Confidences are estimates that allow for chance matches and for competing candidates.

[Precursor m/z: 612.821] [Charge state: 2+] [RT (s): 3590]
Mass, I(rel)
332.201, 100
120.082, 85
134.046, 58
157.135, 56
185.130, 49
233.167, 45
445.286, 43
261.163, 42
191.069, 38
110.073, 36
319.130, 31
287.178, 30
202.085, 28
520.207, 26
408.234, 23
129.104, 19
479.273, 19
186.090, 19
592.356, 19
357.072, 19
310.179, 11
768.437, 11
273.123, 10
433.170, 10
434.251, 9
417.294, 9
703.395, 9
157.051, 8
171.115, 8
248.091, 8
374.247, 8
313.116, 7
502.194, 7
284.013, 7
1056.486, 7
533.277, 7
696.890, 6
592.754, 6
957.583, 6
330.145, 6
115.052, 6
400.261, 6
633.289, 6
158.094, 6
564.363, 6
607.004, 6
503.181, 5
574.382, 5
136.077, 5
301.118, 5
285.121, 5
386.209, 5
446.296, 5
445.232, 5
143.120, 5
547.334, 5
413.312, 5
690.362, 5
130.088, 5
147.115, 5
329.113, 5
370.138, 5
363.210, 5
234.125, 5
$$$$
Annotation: 134.046: y1 +D, 191.069: y2 +G, 248.091: y3 +G, 319.130: y4 +A, 433.170: y5 +N, 520.207: y6 +S, 633.289: y7 +L, 185.130: b2 +AI, 332.201: b3 +F, 445.286: b4 +I, 592.356: b5 +F, 301.118: y4-H2O, 502.194: y6-H2O, 503.181: y6-NH3, 157.135: a2, 417.294: a4, 564.363: a5, 115.052: internal-GG, 158.094: internal-NA-CO, 186.090: internal-NA, 202.085: internal-SN, 233.167: internal-IF-CO, 261.163: internal-IF, 273.123: internal-SNA, 330.145: internal-SNAG, 374.247: internal-IFI, 386.209: internal-LSNA, 408.234: internal-FIF, 120.082: immonium F
Match: AIFIFLSNAGGD [0.99]
Modified residues: none | Chemical formula: C57H85N13O17 | Matched intensity: 71% | Cleavages seen: 10 of 11 | Protein match: Torsin-1B (TOR1B, O14657) | Residues: 208-219 | Protein's organism: Homo sapiens | Precursor neutral mass: 1223.627 Da | Residues the ladder does not order: A1-I2

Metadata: The sample analysed here came from Homo sapiens. The spectra were recorded with HCD fragmentation.